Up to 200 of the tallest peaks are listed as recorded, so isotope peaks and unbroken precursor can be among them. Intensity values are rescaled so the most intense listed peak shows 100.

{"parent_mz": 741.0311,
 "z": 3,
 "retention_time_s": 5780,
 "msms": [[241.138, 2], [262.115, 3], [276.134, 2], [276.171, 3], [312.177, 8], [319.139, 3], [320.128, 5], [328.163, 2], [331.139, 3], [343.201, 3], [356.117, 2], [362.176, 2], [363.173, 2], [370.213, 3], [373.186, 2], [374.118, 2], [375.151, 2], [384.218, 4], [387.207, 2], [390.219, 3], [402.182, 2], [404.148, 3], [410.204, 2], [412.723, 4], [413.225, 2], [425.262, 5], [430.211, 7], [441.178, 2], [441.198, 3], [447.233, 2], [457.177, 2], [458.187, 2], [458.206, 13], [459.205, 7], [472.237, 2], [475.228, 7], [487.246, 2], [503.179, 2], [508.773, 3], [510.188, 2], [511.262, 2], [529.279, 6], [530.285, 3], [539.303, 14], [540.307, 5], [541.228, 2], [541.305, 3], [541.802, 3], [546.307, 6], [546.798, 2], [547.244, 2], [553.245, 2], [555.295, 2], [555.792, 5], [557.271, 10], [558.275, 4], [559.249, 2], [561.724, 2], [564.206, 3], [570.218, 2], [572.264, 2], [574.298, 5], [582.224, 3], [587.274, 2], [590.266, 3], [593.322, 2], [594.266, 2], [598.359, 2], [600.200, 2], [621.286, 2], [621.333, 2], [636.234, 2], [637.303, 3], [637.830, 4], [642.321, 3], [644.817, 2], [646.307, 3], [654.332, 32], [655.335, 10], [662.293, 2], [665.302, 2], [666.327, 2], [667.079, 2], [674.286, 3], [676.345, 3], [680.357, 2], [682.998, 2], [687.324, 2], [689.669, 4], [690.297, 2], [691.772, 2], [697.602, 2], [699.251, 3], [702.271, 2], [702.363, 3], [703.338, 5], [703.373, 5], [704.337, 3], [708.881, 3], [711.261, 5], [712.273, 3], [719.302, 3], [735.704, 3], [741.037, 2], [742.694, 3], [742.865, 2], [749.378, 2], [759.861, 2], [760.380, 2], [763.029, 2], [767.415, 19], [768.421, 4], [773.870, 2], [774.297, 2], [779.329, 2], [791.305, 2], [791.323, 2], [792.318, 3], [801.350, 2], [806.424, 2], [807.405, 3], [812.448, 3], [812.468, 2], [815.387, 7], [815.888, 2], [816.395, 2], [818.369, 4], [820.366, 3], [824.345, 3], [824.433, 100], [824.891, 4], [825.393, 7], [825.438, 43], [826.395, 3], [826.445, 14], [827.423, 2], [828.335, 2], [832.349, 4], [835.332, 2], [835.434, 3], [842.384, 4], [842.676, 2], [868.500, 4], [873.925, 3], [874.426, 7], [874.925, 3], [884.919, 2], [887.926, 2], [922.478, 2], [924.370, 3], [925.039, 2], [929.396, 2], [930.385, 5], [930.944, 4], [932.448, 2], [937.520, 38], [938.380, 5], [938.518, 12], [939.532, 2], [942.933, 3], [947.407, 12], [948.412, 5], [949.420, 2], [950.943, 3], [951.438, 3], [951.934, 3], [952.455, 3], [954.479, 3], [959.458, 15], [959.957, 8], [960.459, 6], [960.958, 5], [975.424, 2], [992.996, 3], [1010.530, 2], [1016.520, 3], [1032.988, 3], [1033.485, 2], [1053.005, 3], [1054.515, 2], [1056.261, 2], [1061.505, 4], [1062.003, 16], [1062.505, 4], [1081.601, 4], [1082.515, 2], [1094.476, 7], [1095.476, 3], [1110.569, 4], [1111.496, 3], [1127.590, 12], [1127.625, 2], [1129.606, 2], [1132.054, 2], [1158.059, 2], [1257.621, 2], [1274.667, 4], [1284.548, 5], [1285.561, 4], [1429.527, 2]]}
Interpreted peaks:
312.177 y2 +HR
425.262 y3 +I
539.303 y4 +N
654.332 y5 +D
767.415 y6 +L
824.433 y7 +G
412.723 y7^2
937.520 y8 +L
1127.590 y9 +W(kyn)
1274.667 y10 +F
637.830 y10^2
702.363 y11^2 +E
759.861 y12^2 +D
873.925 y14^2 +VE
930.944 y15^2 +N
959.458 y16^2 +G
1032.988 y17^2 +F
1061.505 y18^2 +G
475.228 b5
574.298 b6 +V
703.338 b7 +E
818.369 b8 +D
947.407 b9 +E
1094.476 b10 +F
1284.548 b11 +W(kyn)
637.303 y5-17
806.424 y7-18
807.405 y7-17
1110.569 y9-17
555.295 y9-18^2
555.792 y9-17^2
1257.621 y10-17
815.387 y13-18^2
950.943 y16-17^2
458.206 b5-17
557.271 b6-17
801.350 b8-17
929.396 b9-18
930.385 b9-17
276.171 a3
447.233 a5
319.139 internal-FGN
374.118 internal-EDE
458.187 internal-NVED
413.225 y7^2 13C
459.205 b5-17 13C
540.307 y4 13C
541.305 y4 13C2
558.275 b6-17 13C
655.335 y5 13C
704.337 b7 13C
768.421 y6 13C
815.888 y13-18^2 13C
816.395 y13-18^2 13C2
825.438 y7 13C
826.445 y7 13C2
938.518 y8 13C
948.412 b9 13C
949.420 b9 13C2
951.438 y16-17^2 13C
951.934 y16-17^2 13C2
959.957 y16^2 13C
960.459 y16^2 13C2
960.958 y16^2 13C3
1033.485 y17^2 13C
1095.476 b10 13C
1285.561 b11 13C
What it could be:
1) VGFGNVEDEFW(kyn)LGLDNIHR, 90%
Modified residues: oxidation to kynurenine on W11; Elemental formula: C100H145N27O31; Mass error: +5.2 ppm; Intensity explained: 60%; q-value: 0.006; Observed mass: 2220.071 Da; Residues whose order the peaks leave open: H18-R19

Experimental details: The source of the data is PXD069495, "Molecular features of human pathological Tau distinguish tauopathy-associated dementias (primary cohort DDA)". The sample derives from Homo sapiens. Sample conditions: material: cerebral cortex; clinical group: chronic traumatic encephalopathy; extract: sarkosyl-insoluble fraction. Digestion protease: trypsin. Analysis was carried out on timsTOF Pro.